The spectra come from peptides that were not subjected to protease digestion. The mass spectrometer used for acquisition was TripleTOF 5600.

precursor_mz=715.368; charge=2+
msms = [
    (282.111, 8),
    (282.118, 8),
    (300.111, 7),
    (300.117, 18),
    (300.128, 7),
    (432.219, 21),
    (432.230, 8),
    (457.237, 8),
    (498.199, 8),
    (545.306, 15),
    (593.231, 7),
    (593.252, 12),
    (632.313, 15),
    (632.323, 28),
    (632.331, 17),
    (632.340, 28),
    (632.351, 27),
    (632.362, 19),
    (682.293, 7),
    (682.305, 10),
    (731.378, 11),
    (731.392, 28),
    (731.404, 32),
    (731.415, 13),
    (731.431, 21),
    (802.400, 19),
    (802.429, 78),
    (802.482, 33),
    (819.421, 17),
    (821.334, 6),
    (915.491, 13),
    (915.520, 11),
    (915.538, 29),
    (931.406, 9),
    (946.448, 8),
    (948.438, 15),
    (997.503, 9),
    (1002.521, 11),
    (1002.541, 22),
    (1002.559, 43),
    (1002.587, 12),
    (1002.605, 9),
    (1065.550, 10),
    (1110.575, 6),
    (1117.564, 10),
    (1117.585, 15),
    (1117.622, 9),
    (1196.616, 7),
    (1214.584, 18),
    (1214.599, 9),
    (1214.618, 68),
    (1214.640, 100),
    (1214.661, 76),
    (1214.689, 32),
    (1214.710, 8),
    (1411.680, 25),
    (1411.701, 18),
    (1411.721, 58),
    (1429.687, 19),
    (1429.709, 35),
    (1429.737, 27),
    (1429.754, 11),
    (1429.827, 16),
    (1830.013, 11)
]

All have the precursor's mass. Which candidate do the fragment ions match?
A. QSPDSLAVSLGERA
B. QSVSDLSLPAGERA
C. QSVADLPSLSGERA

A. In terms of matched b and y ions, the counts are 9 for A, 2 for B and 3 for C.

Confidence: 99%
Fragment ions: y4+ 432.219; y5+ 545.306; y6+ 632.340; y7+ 731.404; y8+ 802.429; y9+ 915.520; y10+ 1002.559; y11+ 1117.585; y12+ 1214.640; y12-H2O+ 1196.616; b7-NH3+ 682.305; precursor+ 1429.737; internal SPD-H2O 282.111; internal SPD 300.117